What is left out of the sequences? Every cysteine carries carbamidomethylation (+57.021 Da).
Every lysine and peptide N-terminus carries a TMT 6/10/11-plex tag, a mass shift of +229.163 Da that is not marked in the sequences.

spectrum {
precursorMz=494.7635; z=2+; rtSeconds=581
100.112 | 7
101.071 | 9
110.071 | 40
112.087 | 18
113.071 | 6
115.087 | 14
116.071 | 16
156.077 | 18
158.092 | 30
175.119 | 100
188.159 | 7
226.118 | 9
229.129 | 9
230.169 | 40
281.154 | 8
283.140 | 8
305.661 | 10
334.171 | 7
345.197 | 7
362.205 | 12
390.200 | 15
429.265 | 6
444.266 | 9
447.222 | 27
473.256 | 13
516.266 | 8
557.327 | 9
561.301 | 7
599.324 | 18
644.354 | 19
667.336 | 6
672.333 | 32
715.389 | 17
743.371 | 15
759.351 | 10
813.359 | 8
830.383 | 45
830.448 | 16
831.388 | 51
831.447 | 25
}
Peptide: CGPQAAR
Est. probability: 0.95
Mods: only the fixed ones
Chemical formula: C37[13C]4H70N13[15N]O12S
Theoretical neutral mass: 987.5123 Da
Error: +0.2 ppm
Intensity explained: 46%
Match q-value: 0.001
Protein's organism: Homo sapiens
Matched peaks: y1 at 175.119, y6 at 599.324, b1 at 390.200, b2 at 447.222, b4 at 672.333, b5 at 743.371, y1-NH3 at 158.092, y2-NH3 at 229.129, a1 at 362.205, int. GPQ at 283.140, immonium Q at 101.071, immonium R-NH3 at 112.087, cleaved tag at 230.169

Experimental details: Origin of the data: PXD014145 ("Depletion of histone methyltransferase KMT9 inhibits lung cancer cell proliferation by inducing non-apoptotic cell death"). This sample is of Homo sapiens origin. Sample conditions: strain: A549; material: cells; time: 3 days after transfection; medium: DMEM with 10% fetal calf serum; mixed conditions: siControl and siKMT9alpha knock-down, 4 replicates each. Proteolysis: trypsin. The measurements used Q Exactive as the mass spectrometer and HCD for fragmentation.